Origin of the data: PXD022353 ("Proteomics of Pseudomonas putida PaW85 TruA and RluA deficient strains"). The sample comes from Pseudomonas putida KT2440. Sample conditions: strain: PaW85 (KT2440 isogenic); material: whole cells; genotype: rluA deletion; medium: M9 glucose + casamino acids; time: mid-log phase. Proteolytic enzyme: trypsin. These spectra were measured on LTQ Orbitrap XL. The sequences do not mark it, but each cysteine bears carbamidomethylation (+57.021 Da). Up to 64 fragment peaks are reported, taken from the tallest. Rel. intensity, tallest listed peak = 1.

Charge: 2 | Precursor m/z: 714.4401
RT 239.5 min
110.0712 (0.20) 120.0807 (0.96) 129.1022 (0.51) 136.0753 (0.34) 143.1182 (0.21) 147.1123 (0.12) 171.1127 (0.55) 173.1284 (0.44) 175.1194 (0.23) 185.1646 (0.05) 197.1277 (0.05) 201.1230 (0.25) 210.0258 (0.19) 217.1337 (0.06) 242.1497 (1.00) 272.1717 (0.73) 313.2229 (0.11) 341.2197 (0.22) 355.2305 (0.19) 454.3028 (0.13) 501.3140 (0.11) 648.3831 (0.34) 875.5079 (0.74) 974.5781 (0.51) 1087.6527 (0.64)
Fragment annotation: 175.12 -> y1; 501.31 -> y5; 648.38 -> y6; 875.51 -> y8; 974.58 -> y9; 1087.65 -> y10; 171.11 -> b2; 242.15 -> b3; 341.22 -> b4; 454.30 -> b5; 143.12 -> a2; 313.22 -> a4; 120.08 -> imm(F)
Peptide candidates:
1. VAAVLVNIFGGIVR (99%)
PTMs: none
Formula: C67H114N18O16
Calculated monoisotopic mass: 1426.8660 Da
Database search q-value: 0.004
Order not shown by the fragments: V1-A2, N7-I8, G10-V13